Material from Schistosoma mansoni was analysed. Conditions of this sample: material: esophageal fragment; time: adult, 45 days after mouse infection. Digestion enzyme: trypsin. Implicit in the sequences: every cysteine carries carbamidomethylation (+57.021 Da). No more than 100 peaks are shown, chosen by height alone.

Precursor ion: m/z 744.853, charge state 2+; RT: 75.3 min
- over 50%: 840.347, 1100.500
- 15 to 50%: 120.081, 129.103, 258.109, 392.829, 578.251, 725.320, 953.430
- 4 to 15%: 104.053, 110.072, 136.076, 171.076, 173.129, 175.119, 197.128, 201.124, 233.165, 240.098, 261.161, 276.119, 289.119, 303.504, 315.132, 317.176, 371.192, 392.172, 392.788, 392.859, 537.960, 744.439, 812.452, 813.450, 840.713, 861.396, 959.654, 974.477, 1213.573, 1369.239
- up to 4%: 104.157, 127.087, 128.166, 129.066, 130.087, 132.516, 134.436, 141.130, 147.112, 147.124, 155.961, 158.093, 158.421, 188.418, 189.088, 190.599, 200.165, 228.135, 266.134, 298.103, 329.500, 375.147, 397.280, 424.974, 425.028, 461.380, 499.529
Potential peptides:
1. TSSIFLDFWCGR [high, 99%]
Calculated monoisotopic mass: 1487.6867 Da; Share of listed intensity explained: 57%; Protein match: Lamin B receptor (ERG24) (A0A3Q0KKM9); Position in protein: 344-355; Precursor neutral mass: 1487.691 Da; Residues whose order the peaks leave open: T1-S2, C10-G11
Peak identities: 120.081 -> imm(F) | 158.093 -> y1-NH3 | 171.076 -> b2-H2O | 173.129 -> SI-CO internal | 175.119 -> y1 | 189.088 -> b2 | 201.124 -> SI internal | 233.165 -> IF-CO internal | 258.109 -> b3-H2O | 261.161 -> IF internal | 276.119 -> b3 | 371.192 -> b4-H2O | 375.147 -> y3-NH3 | 392.172 -> y3 | 578.251 -> y4 | 725.320 -> y5 | 840.347 -> y6 | 953.430 -> y7 | 1100.500 -> y8 | 1213.573 -> y9